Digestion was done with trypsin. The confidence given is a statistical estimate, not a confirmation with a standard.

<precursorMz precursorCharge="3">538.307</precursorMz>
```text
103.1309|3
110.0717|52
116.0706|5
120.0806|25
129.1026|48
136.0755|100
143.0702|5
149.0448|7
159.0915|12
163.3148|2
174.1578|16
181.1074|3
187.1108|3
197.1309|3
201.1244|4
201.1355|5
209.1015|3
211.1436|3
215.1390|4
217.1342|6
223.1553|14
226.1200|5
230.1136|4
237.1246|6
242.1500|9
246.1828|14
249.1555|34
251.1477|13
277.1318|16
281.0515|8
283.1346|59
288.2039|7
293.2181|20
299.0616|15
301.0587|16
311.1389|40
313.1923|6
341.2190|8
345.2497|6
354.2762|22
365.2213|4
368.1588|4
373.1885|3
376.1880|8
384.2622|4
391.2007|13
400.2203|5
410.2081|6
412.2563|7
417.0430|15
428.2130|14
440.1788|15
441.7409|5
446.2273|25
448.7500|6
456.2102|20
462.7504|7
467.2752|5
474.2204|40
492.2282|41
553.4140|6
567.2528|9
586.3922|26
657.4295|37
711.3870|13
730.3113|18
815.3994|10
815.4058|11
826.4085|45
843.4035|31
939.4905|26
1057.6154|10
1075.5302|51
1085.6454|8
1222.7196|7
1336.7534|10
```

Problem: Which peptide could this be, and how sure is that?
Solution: YLGGHSDLLAGALVVK (99%)

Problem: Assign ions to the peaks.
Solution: H immonium at 110.0717; y1-H2O+ at 129.1026; Y immonium at 136.0755; int(LAG) at 242.1500; y2+ at 246.1828; a2+ at 249.1555; int(GALV) at 341.2190; y3+ at 345.2497; b4-H2O+ at 373.1885; b4+ at 391.2007; y6+ at 586.3922; y7+ at 657.4295; b7+ at 730.3113; a8+ at 815.4058; b8+ at 843.4035; y11+ at 1085.6454; y12+ at 1222.7196; y14+ at 1336.7534